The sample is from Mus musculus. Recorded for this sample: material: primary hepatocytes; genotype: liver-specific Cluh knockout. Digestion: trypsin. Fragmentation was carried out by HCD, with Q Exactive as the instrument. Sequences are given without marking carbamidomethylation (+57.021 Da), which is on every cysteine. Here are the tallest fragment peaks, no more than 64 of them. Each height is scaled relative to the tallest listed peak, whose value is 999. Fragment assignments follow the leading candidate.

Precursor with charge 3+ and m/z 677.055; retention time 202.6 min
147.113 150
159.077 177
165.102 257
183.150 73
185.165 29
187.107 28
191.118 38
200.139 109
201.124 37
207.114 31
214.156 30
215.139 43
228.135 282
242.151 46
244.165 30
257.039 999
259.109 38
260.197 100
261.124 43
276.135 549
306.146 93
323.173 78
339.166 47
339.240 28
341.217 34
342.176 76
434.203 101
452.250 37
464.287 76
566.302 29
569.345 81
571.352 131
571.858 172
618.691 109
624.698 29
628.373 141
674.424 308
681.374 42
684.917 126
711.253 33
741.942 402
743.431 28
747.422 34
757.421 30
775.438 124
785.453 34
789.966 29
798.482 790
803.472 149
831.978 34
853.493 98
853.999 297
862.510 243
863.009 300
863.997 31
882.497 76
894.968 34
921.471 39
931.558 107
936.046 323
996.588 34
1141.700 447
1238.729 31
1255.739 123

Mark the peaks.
{"y1": 147.113, "b2": 159.077, "int. IN-CO": 200.139, "int. QI-CO": 214.156, "int. IN": 228.135, "int. QI": 242.151, "y2": 260.197, "int. FQ": 276.135, "b3": 306.146, "int. PLK": 339.240, "int. INL": 341.217, "int. NLN": 342.176, "b4": 434.203, "y4": 464.287, "y10(2+)": 571.352, "y10(2+) iso1": 571.858, "y11(2+)": 628.373, "y6": 674.424, "y12(2+)": 684.917, "y13(2+)": 741.942, "y7-H2O": 785.453, "y14-NH3(2+)": 789.966, "y14(2+)": 798.482, "y7": 803.472, "y15-NH3(2+)": 853.999, "y15(2+)": 862.510, "y15(2+) iso1": 863.009, "y8": 931.558, "y16(2+)": 936.046, "y10": 1141.700, "y11-NH3": 1238.729, "y11": 1255.739}

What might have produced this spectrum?
* SAFQINLNPLKEPLGFIK, 99%

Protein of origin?
Synaptophysin-like protein 1 (Sypl1, O09117), residues 20 to 37.